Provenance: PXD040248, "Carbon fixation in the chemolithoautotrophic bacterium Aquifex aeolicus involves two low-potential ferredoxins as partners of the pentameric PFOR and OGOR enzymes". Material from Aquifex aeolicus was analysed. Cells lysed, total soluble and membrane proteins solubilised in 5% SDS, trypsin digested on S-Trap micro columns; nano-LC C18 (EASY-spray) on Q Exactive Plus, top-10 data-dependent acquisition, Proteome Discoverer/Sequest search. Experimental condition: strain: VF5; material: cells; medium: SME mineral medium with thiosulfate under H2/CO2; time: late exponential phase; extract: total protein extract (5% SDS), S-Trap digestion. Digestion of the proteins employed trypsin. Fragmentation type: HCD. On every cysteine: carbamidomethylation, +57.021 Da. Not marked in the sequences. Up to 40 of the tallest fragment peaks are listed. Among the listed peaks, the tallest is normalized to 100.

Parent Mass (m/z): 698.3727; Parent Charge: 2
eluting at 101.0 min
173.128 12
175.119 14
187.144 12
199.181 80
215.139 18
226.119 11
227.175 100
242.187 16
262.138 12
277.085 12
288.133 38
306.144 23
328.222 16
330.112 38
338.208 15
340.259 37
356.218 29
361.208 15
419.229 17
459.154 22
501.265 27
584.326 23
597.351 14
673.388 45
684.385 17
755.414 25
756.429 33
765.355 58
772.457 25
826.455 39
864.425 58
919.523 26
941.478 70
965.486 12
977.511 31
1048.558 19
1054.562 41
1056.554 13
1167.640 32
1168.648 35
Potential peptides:
1. ASFLLVGQTNSMK: 0.90
Modifications: none | Molecular formula: C61H102N16O19S | Calculated mass: 1394.7228 Da | Mass error: +5.8 ppm | Matched intensity: 19% | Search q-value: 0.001 | Species: Aquifex aeolicus | Neutral mass: 1394.731 Da | Order taken from the database: A1-F3, G7-K13
What each peak is:
173.128 12 "?"
175.119 14 "?"
187.144 12 "?"
199.181 80 "?"
215.139 18 "?"
226.119 11 "?"
227.175 100 "?"
242.187 16 "?"
262.138 12 "?"
277.085 12 "?"
288.133 38 "b_3-H2O"
306.144 23 "b_3"
328.222 16 "?"
330.112 38 "?"
338.208 15 "?"
340.259 37 "?"
356.218 29 "?"
361.208 15 "?"
419.229 17 "b_4"
459.154 22 "?"
501.265 27 "?"
584.326 23 "?"
597.351 14 "?"
673.388 45 "?"
684.385 17 "?"
755.414 25 "?"
756.429 33 "?"
765.355 58 "y_7"
772.457 25 "?"
826.455 39 "?"
864.425 58 "y_8"
919.523 26 "?"
941.478 70 "?"
965.486 12 "?"
977.511 31 "y_9"
1048.558 19 "?"
1054.562 41 "?"
1056.554 13 "?"
1167.640 32 "?"
1168.648 35 "?"
Apparently also in the isolation window: EAM[+15.9949]EFVAQIVDK [z=2] - y_2 262.138, y_3 361.208, y_6 673.388, y_7 772.457, y_8 919.523